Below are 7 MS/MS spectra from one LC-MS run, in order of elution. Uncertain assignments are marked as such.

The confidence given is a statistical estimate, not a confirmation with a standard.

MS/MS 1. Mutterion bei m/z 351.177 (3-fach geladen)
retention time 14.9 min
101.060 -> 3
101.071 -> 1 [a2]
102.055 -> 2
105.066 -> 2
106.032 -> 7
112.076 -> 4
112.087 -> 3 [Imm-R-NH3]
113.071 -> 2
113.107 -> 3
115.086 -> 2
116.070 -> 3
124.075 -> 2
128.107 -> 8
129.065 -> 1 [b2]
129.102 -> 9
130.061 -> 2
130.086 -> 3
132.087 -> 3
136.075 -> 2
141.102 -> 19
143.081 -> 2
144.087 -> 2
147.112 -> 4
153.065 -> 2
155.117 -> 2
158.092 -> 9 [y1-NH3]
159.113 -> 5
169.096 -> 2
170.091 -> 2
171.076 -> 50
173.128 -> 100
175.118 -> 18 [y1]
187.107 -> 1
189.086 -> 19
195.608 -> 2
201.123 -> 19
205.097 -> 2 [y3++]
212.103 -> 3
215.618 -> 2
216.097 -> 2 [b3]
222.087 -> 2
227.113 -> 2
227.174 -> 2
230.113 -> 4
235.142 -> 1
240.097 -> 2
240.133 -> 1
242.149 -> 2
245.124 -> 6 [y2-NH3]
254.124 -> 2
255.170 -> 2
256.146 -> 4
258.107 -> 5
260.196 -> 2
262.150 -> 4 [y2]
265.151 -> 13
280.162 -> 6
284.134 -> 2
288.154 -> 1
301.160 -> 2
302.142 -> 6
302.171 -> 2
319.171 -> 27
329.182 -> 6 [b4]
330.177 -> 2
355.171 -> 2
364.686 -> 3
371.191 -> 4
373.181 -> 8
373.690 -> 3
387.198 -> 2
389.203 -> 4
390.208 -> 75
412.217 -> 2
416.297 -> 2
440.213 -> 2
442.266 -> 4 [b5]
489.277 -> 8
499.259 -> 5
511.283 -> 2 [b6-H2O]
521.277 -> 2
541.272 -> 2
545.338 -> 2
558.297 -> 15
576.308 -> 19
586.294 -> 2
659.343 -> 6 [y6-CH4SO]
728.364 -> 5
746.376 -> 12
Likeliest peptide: GASLLSNM(ox)SR
Chance of being right: 70%
Other candidates: something unlisted, probability 30%

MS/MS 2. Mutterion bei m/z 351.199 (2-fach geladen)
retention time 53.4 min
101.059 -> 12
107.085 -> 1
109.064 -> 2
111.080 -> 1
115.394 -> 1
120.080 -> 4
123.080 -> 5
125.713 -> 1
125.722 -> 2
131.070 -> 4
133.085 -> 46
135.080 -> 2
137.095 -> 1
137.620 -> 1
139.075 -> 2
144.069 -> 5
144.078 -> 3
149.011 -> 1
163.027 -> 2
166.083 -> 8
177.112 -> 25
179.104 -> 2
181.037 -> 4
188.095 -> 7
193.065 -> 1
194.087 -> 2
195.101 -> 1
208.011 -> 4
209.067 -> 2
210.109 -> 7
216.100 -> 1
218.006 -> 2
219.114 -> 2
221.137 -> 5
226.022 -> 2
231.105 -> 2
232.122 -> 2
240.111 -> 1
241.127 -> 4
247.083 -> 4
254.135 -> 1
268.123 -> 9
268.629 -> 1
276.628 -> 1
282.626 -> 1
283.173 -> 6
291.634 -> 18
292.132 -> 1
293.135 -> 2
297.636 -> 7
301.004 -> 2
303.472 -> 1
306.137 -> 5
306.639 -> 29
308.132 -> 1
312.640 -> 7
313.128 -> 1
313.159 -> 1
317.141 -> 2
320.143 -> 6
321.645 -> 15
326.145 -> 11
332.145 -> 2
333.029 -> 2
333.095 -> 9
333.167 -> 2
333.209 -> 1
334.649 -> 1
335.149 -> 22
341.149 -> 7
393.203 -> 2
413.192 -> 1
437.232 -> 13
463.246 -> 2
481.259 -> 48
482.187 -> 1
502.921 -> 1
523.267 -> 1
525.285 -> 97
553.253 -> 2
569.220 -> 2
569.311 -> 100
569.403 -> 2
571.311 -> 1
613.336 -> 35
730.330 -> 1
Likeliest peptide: unknown

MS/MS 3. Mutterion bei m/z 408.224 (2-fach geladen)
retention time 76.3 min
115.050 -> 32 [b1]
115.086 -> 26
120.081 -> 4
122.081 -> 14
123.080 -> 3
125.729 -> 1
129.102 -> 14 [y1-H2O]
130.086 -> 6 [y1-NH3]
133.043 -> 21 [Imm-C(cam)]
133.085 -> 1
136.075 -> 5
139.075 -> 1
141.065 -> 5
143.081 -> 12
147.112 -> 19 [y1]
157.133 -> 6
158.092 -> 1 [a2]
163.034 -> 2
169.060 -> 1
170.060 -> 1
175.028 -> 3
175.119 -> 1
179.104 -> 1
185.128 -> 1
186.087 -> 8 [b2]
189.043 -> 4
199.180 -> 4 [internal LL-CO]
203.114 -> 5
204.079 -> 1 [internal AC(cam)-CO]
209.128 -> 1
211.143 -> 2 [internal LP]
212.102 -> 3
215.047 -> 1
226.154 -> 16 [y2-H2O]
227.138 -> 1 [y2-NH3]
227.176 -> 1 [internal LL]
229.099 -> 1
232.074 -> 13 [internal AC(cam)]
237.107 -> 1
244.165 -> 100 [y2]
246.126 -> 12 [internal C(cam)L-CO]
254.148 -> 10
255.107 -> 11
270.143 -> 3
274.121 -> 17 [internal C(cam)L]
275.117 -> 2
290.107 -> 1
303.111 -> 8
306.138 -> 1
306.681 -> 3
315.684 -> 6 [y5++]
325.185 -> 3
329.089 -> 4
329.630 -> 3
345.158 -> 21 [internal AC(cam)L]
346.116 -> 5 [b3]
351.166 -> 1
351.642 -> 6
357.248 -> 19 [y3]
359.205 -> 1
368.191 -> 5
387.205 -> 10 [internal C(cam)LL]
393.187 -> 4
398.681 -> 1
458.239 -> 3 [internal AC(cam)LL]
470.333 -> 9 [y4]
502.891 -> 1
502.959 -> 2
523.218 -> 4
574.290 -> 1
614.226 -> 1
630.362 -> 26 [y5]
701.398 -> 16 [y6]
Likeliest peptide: (carb)-AAC(cam)LLPK
Chance of being right: 85%
Other candidates: something unlisted, probability 15%
Modified residues: carbamylation on the N-terminus and carbamidomethylation on C3; Chemical formula: C35H62N10O10S; Explained intensity: 68%; From protein: Albumin (ALB, P02768)

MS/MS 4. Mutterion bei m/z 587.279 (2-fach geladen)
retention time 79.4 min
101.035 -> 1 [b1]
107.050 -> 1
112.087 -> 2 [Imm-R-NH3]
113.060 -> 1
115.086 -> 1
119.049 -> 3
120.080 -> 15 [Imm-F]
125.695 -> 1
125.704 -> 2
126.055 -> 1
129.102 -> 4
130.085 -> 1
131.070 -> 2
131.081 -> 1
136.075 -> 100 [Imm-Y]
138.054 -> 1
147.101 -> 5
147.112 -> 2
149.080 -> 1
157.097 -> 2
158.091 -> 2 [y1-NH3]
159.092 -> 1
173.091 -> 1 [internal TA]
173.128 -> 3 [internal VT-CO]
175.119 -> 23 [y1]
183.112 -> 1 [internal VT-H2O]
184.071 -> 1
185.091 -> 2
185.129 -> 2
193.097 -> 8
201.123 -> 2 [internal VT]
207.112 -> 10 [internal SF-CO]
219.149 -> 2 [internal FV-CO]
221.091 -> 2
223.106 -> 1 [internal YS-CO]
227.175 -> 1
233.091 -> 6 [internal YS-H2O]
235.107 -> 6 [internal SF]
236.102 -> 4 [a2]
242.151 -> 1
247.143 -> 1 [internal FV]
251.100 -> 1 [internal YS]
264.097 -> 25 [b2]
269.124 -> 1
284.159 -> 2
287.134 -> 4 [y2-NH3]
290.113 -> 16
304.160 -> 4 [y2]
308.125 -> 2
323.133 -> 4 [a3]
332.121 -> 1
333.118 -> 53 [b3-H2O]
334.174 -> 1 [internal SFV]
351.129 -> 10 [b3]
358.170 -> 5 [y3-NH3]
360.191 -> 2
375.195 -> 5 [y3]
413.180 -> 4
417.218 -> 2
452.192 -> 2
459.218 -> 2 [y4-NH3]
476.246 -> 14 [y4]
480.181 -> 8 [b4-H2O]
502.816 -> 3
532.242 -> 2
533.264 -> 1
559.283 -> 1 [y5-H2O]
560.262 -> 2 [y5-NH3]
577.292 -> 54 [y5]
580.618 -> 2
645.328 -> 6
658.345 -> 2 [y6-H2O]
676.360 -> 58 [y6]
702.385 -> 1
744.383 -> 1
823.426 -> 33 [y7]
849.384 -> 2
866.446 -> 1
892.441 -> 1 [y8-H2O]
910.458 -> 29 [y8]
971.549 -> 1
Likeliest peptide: (carb)-GYSFVTTAER
Chance of being right: 90%
Modified residues: carbamylation on the N-terminus; Chemical formula: C51H76N14O18; Explained intensity: 83%

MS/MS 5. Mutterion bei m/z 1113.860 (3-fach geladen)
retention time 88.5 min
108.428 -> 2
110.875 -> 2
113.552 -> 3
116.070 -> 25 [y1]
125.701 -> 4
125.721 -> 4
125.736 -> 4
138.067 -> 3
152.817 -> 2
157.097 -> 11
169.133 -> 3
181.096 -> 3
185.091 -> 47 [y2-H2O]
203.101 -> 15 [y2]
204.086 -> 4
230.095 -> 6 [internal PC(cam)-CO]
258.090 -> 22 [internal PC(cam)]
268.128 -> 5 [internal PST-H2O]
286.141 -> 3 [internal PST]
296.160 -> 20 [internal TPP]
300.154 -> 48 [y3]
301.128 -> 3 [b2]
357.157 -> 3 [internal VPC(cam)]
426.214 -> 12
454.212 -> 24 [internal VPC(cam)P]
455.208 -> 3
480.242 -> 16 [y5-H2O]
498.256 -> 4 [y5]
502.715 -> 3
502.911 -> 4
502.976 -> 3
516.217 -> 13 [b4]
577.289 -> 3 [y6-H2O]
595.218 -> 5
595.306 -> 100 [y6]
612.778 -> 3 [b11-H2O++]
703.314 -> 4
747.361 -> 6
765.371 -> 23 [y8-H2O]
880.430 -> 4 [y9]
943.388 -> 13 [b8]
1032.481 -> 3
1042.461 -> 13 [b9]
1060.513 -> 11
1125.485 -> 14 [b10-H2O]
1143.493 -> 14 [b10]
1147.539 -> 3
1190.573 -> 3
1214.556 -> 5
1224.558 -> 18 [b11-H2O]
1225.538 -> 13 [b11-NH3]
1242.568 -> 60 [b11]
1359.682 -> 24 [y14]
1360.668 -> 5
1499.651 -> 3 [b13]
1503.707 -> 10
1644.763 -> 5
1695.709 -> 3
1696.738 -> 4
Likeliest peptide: HYTNPSQDVTVPC(cam)PVPSTPPTPSPSTPPTPSP
Chance of being right: 90%
Modified residues: carbamidomethylation on C13; Chemical formula: C147H223N37O50S; Explained intensity: 80%; From protein: Immunoglobulin heavy constant alpha 1 (IGHA1, P01876); Cleavage: one end was not made by the enzyme

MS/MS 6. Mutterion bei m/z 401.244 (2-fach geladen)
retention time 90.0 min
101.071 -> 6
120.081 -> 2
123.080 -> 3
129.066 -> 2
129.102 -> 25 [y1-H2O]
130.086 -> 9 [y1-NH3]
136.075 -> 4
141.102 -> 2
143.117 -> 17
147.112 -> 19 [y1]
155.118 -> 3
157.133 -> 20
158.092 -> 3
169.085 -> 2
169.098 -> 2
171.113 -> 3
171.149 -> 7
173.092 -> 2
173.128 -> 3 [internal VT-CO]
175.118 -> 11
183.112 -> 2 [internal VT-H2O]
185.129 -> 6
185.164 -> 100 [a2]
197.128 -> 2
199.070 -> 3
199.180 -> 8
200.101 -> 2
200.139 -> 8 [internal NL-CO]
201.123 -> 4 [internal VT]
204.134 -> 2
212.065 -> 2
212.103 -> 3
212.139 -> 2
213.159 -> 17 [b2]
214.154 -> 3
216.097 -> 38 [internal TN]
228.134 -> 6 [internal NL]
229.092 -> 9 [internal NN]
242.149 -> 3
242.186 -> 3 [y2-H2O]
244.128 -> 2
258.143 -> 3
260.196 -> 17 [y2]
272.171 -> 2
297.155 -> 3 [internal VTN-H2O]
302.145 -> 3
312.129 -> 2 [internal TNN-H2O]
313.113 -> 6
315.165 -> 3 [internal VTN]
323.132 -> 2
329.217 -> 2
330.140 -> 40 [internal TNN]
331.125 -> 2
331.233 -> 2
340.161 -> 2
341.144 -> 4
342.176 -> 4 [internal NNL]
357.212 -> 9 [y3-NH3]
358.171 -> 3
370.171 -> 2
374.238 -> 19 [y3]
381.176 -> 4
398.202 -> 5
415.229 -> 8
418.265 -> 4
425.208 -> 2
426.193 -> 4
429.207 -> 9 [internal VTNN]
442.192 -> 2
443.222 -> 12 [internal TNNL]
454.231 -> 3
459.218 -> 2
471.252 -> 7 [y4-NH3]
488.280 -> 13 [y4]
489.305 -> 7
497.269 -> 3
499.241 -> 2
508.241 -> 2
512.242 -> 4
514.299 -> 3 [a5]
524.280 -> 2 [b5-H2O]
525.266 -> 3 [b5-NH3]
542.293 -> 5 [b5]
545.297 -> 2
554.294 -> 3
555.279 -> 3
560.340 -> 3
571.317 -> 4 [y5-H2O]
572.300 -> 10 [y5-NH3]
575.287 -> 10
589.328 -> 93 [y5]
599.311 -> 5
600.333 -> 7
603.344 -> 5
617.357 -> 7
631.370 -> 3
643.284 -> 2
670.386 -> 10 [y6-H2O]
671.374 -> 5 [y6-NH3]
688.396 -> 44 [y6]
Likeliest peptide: IVTNNLK
Chance of being right: 90%
Modified residues: none; Chemical formula: C35H64N10O11; Explained intensity: 69%

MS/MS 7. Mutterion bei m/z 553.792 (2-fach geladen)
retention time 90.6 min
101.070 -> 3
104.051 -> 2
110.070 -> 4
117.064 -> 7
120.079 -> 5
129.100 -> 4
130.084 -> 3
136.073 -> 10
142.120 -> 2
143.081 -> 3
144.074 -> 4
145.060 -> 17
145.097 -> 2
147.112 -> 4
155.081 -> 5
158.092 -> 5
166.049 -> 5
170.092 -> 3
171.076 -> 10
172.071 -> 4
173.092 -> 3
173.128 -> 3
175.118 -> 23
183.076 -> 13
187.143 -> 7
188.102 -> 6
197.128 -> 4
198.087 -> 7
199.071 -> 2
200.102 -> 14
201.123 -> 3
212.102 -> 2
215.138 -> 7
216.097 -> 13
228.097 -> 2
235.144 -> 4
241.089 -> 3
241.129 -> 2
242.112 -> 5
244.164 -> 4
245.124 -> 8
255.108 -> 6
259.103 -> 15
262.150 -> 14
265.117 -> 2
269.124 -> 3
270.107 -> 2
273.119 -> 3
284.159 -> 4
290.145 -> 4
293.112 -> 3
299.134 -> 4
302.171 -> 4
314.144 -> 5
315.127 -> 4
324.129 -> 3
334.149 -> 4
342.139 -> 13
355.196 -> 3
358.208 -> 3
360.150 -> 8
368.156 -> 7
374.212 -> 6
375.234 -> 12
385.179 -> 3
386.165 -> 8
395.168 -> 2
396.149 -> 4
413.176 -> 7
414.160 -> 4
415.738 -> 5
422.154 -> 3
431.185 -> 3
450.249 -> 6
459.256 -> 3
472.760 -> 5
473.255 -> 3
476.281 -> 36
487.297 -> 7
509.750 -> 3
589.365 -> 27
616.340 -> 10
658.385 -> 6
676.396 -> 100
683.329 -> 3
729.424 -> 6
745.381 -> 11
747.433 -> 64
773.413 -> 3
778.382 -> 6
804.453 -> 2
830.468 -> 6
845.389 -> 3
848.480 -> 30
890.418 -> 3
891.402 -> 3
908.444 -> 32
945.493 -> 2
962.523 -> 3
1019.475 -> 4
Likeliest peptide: unknown

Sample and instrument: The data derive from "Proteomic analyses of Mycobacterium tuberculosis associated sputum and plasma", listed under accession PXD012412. Species in the dataset: Mycobacterium tuberculosis and Homo sapiens. Experimental condition: extract: FASP tryptic digest. Peptides were generated by digestion with trypsin. Mass spectrometer: Q Exactive. Fragmentation method: HCD.